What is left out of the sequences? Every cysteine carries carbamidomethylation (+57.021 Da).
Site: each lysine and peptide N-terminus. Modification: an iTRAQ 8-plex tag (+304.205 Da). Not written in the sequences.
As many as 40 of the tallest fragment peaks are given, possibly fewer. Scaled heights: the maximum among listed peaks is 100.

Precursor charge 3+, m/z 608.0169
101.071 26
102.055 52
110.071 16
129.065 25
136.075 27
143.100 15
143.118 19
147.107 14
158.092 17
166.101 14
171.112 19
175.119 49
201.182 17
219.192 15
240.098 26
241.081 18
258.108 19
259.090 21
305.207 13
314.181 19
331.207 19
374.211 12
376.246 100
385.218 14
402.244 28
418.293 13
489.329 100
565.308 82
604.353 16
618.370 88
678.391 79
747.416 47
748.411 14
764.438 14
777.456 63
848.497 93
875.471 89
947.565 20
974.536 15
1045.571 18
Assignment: AIEEQVAVIYAGVR
Probability correct: 0.99
Modifications: only the fixed ones
Theoretical neutral mass: 1821.0303 Da
Error: -0.8 ppm
Share of listed intensity explained: 87%
Bond coverage: 12 of 13
Neutral mass: 1821.029 Da
Specificity: one end was not made by the enzyme
Order taken from the database: G12-V13
Peak annotations: 175.119 [y1+], 331.207 [y3+], 402.244 [y4+], 565.308 [y5+], 678.391 [y6+], 777.456 [y7+], 848.497 [y8+], 947.565 [y9+], 376.246 [b1+], 489.329 [b2+], 618.370 [b3+], 747.416 [b4+], 875.471 [b5+], 974.536 [b6+], 1045.571 [b7+], 158.092 [y1-NH3+], 314.181 [y3-NH3+], 385.218 [y4-NH3+], 129.065 [AG internal], 143.118 [VA-CO internal], 171.112 [VA internal], 240.098 [EQ-H2O internal], 241.081 [EE-H2O internal], 258.108 [EQ internal], 259.090 [EE internal], 101.071 [imm(Q)], 102.055 [imm(E)], 136.075 [imm(Y)]

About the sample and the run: The digest was prepared with trypsin. The mass spectrometer used for acquisition was Q Exactive.